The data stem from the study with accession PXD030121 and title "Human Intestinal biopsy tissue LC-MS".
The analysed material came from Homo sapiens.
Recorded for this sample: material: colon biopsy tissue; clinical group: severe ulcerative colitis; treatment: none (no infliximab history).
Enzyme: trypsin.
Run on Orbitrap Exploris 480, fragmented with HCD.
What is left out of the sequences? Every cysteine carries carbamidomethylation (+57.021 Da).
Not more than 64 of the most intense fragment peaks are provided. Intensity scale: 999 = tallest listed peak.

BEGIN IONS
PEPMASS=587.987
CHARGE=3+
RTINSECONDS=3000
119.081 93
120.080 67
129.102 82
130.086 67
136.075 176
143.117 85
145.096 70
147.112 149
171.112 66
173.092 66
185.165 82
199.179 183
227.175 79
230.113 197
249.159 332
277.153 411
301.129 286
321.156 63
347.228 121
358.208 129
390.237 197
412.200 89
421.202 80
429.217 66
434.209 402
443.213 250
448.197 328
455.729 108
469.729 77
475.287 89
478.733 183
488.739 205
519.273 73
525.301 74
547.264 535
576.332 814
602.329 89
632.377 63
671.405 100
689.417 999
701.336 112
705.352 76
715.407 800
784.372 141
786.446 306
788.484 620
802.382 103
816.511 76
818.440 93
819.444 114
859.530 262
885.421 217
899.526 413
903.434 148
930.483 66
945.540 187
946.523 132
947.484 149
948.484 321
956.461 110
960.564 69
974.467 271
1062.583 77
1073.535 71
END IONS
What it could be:
1) YHFVPGTTAVLTQTVK [99%]
Formula: C82H128N20O23; Calculated mass: 1760.9461 Da; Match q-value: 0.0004; Protein: Proteasome subunit beta type-10 (PSMB10, P40306); Residues: 241-256; Organism: Homo sapiens; Neutral mass: 1760.939 Da; Order not shown by the fragments: Y1-H2, P5-G6, T14-V15
Ion assignments: [(689.417, "y6"), (576.332, "y5"), (788.484, "y7"), (547.264, "b4"), (448.197, "b3"), (301.129, "b2"), (974.467, "b9"), (859.530, "y8"), (443.213, "b8-H2O++"), (885.421, "b8-H2O"), (230.113, "int(TQ)"), (478.733, "b9-H2O++"), (136.075, "Imm-Y"), (147.112, "y1"), (903.434, "b8"), (784.372, "b7-H2O"), (347.228, "y3"), (701.336, "b6"), (956.461, "b9-H2O"), (802.382, "b7"), (671.405, "y6-H2O"), (475.287, "y4"), (143.117, "int(AV-CO)"), (129.102, "y1-H2O"), (519.273, "a4"), (1073.535, "b10"), (145.096, "int(TA-CO)"), (960.564, "y9"), (130.086, "y1-NH3"), (120.080, "Imm-F"), (171.112, "int(AV)"), (173.092, "int(TA)")]